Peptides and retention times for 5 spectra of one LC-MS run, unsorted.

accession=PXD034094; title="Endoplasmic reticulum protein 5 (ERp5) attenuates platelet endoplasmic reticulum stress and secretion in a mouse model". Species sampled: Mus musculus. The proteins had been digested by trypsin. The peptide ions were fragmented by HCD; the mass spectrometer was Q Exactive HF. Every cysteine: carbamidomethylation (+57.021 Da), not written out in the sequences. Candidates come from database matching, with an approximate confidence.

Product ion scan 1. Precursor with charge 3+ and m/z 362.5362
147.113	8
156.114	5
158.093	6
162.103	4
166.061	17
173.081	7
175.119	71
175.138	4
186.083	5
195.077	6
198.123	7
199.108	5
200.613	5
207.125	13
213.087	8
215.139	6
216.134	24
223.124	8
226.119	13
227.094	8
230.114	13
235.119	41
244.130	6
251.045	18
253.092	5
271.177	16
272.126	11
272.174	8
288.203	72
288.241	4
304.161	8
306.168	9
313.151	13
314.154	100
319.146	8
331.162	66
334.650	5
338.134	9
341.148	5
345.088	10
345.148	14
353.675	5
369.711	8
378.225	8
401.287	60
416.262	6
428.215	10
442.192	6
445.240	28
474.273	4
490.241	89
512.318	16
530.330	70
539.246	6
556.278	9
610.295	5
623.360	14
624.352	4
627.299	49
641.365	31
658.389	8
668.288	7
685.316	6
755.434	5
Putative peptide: SKDPQEILR
ID confidence: 99%
Labelled peaks: 158.093: y1-NH3; 175.119: y1; 198.123: b2-H2O; 199.108: b2-NH3; 213.087: int(DP); 216.134: b2; 226.119: int(PQ); 244.130: int(KD); 271.177: y2-NH3; 288.203: y2; 313.151: b3-H2O; 331.162: b3; 334.650: b6-NH3 2+; 341.148: int(DPQ); 369.711: y6-NH3 2+; 378.225: y6 2+; 401.287: y3; 428.215: b4; 512.318: y4-H2O; 530.330: y4; 539.246: b5-NH3; 556.278: b5; 641.365: y5-NH3; 658.389: y5; 668.288: b6-NH3; 685.316: b6; 755.434: y6
Elution time: 32.2 minutes

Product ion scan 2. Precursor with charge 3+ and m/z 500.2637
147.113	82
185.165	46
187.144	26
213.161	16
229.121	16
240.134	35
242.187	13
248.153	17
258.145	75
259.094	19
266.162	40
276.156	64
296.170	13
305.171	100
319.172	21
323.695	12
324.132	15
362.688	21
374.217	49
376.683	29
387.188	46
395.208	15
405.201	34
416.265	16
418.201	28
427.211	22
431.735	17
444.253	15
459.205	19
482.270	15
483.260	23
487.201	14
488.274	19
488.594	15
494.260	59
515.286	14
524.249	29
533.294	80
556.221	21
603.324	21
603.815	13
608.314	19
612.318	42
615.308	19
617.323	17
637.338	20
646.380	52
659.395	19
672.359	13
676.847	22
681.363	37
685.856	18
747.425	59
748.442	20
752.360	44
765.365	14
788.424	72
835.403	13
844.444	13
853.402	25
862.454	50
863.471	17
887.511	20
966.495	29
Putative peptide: HKEELDTLKEEK
ID confidence: 99%
Labelled peaks: 147.113: y1; 229.121: int(LD); 242.187: int(LK); 248.153: b2-H2O; 258.145: y2-H2O; 259.094: int(EE); 266.162: b2; 276.156: y2; 319.172: b5 2+; 323.695: y5 2+; 374.217: y6 2+; 376.683: b6 2+; 387.188: y3-H2O; 395.208: b3; 405.201: y3; 418.201: b7-H2O 2+; 427.211: b7 2+; 431.735: y7 2+; 488.274: y8 2+; 494.260: parent-H2O 3+; 515.286: y4-H2O; 524.249: b4; 533.294: y4; 603.324: b10-H2O 2+; 603.815: b10-NH3 2+; 608.314: y10-H2O 2+; 612.318: b10 2+; 617.323: y10 2+; 637.338: b5; 646.380: y5; 672.359: y11-H2O 2+; 676.847: b11 2+; 681.363: y11 2+; 747.425: y6; 752.360: b6; 835.403: b7-H2O; 844.444: y7-H2O; 853.402: b7; 862.454: y7; 966.495: b8
Elution time: 25.6 minutes

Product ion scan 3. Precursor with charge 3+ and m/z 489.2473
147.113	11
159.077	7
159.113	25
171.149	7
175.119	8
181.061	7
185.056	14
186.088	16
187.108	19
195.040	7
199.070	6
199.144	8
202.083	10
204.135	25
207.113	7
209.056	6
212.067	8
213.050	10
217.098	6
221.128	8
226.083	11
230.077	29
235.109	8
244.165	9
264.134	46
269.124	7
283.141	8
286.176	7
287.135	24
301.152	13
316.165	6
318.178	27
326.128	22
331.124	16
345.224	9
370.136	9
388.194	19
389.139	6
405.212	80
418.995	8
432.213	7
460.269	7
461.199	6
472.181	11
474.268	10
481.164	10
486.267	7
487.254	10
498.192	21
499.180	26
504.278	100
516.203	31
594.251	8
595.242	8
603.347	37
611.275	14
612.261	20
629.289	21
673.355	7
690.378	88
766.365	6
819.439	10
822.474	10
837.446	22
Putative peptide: DNTGQIFSVVSNGK
ID confidence: 99%
Labelled peaks: 147.113: y1; 159.077: int(TG); 171.149: int(VV-CO); 186.088: int(GQ); 187.108: y2-NH3; 199.144: int(VV); 202.083: a2; 204.135: y2; 207.113: int(FS-CO); 212.067: b2-H2O; 213.050: b2-NH3; 217.098: int(FS-H2O); 230.077: b2; 235.109: int(FS); 269.124: int(TGQ-H2O); 286.176: int(SVV); 287.135: int(TGQ); 301.152: y3-NH3; 318.178: y3; 331.124: b3; 370.136: b4-H2O; 405.212: y4; 486.267: y5-H2O; 487.254: y5-NH3; 498.192: b5-H2O; 499.180: b5-NH3; 504.278: y5; 516.203: b5; 603.347: y6; 611.275: b6-H2O; 612.261: b6-NH3; 629.289: b6; 673.355: y7-NH3; 690.378: y7; 819.439: y8-H2O; 837.446: y8
Elution time: 53.4 minutes

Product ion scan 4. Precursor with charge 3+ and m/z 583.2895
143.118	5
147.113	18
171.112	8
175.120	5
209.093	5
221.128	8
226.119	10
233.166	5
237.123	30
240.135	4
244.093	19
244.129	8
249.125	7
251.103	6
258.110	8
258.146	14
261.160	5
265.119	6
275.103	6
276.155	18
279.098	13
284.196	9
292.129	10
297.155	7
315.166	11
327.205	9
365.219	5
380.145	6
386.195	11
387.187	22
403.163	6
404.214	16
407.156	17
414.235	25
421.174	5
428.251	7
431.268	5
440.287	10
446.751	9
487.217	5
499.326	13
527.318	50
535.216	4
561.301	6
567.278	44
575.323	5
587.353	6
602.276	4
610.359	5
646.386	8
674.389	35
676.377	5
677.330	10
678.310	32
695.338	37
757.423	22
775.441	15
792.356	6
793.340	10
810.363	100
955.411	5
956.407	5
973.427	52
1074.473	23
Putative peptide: DKAVLFTYDQYQEK
ID confidence: 99%
Labelled peaks: 143.118: int(AV-CO); 147.113: y1; 171.112: int(AV); 221.128: int(FT-CO); 226.119: b2-H2O; 233.166: int(LF-CO); 237.123: int(TY-CO); 244.093: int(DQ); 244.129: b2; 249.125: int(FT); 251.103: int(YD-CO); 258.110: int(QE); 258.146: y2-H2O; 261.160: int(LF); 265.119: int(TY); 276.155: y2; 279.098: int(YD); 284.196: int(AVL); 292.129: int(QY); 297.155: b3-H2O; 315.166: b3; 380.145: int(TYD); 387.187: y3-NH3; 403.163: int(YQE-H2O); 404.214: y3; 407.156: int(YDQ); 414.235: b4; 421.174: int(YQE); 431.268: int(AVLF); 487.217: y7 2+; 499.326: a5; 527.318: b5; 535.216: int(DQYQ); 567.278: y4; 602.276: y9-H2O 2+; 674.389: b6; 677.330: y5-H2O; 678.310: y5-NH3; 695.338: y5; 757.423: b7-H2O; 775.441: b7; 792.356: y6-H2O; 793.340: y6-NH3; 810.363: y6; 955.411: y7-H2O; 956.407: y7-NH3; 973.427: y7; 1074.473: y8
Elution time: 48.5 minutes

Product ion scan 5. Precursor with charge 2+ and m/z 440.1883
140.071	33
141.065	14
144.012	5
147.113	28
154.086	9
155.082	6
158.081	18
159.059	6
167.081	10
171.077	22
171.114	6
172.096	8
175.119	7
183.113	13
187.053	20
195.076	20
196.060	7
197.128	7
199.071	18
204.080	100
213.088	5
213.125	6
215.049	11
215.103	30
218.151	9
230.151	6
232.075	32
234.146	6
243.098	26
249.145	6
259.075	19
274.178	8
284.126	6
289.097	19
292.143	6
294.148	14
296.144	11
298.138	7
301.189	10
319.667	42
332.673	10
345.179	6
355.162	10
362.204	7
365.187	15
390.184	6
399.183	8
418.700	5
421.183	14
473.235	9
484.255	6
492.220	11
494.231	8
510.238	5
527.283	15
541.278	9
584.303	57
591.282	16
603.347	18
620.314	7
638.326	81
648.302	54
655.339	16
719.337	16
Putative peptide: CAGPEAM(ox)K
ID confidence: 99%
Labelled peaks: 147.113: y1; 204.080: a2; 230.151: y2-CH4SO; 232.075: b2; 284.126: int(GPE); 289.097: b3; 294.148: y2; 296.144: y5 2+; 298.138: int(PEA); 301.189: y3-CH4SO; 355.162: int(AGPE); 365.187: y3; 494.231: y4; 527.283: y5-CH4SO; 584.303: y6-CH4SO; 591.282: y5; 648.302: y6; 655.339: y7-CH4SO; 719.337: y7
Elution time: 13.9 minutes